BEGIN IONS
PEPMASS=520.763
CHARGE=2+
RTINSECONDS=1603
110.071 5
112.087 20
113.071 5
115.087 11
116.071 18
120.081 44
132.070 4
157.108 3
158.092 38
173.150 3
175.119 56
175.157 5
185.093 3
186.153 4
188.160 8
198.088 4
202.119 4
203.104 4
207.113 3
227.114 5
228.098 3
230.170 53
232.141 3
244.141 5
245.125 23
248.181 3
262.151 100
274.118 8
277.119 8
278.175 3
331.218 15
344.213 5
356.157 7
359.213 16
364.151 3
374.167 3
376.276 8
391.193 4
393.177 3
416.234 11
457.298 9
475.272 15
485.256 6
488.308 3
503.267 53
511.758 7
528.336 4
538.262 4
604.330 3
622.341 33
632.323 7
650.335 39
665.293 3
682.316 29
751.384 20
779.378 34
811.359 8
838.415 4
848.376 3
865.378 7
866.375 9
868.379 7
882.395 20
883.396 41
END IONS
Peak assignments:
y1 +R	175.119
y2 +S	262.151
y3 +E	391.193
y4 +F	538.262
y6 +GS	682.316
b1 +[TMT6plex]-E	359.213
b2 +G	416.234
b3 +S	503.267
b4 +F	650.335
b5 +E	779.378
y1-H2O	157.108
y1-NH3	158.092
y2-H2O	244.141
y2-NH3	245.125
y3-NH3	374.167
y6-NH3	665.293
b3-H2O	485.256
b4-H2O	632.323
a1	331.218
a3	475.272
a4	622.341
a5	751.384
parent-H2O^2+	511.758
int FE	277.119
int SFE	364.151
Imm-R-NH3	112.087
Imm-F	120.081
whole tag	230.170
Likeliest peptide: [TMT6plex]-EGSFESR, probability 0.99
Modified residues: a TMT 6/10/11-plex tag on the N-terminus; Monoisotopic mass: 1039.5137 Da; Share of listed intensity explained: 73%; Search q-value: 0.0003; Protein match: 1-phosphatidylinositol 4,5-bisphosphate phosphodiesterase gamma-1 (PLCG1, P19174); Protein positions: 1246-1252; Taxon: Homo sapiens; Order taken from the database: none

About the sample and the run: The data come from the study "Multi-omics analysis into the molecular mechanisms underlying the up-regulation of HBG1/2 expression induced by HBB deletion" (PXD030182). Organism of origin: Homo sapiens. Experimental condition: strain: HUDEP2; material: cells; mixed conditions: wild type and HBB knockout. Proteins were cut into peptides with trypsin. Note that the data were acquired on LTQ Orbitrap with HCD fragmentation.